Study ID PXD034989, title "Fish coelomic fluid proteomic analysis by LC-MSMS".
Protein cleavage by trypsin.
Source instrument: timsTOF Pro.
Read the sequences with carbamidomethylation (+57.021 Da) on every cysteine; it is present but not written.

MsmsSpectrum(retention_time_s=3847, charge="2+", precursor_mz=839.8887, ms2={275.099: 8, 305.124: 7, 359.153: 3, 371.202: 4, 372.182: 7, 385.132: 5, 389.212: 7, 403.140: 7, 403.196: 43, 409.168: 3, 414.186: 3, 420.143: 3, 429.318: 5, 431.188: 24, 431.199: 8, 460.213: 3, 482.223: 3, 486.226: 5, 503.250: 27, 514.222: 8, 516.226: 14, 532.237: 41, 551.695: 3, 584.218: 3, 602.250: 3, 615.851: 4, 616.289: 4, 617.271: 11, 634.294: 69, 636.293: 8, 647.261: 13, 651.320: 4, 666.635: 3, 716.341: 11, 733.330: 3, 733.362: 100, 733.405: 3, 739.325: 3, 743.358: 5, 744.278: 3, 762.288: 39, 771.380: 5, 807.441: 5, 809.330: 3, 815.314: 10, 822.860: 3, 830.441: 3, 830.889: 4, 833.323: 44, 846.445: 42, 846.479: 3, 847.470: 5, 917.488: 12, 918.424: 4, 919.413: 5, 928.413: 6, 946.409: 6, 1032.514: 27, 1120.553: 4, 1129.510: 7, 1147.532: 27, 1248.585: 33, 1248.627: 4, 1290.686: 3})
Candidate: (-17.03)-QYGVTDDAIVMNQNK, 99%
Formula: C71H111N19O26S | Precursor mass error: -2.4 ppm | Explained intensity: 81% | Bonds covered: 10 of 14 | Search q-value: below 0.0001 | Protein: Protein AMBP-like (LOC116035164, A0A8C9X631) | Residues: 172-186 | Precursor neutral mass: 1677.763 Da
Peaks accounted for: b2 (275.099), y3-H2O (371.202), y3-NH3 (372.182), y3 (389.212), internal-TDDA (403.140), a4 (403.196), b4 (431.188), y4-NH3 (486.226), y4 (503.250), b5-H2O (514.222), b5 (532.237), y11-NH3++ (616.289), y5-NH3 (617.271), y5 (634.294), b6 (647.261), y6-NH3 (716.341), y6 (733.362), b7-H2O (744.278), b7 (762.288), b8-H2O (815.314), prec-H2O++ (830.889), b8 (833.323), y7 (846.445), y8 (917.488), b9 (946.409), y9 (1032.514), y10-H2O (1129.510), y10 (1147.532), y11 (1248.585)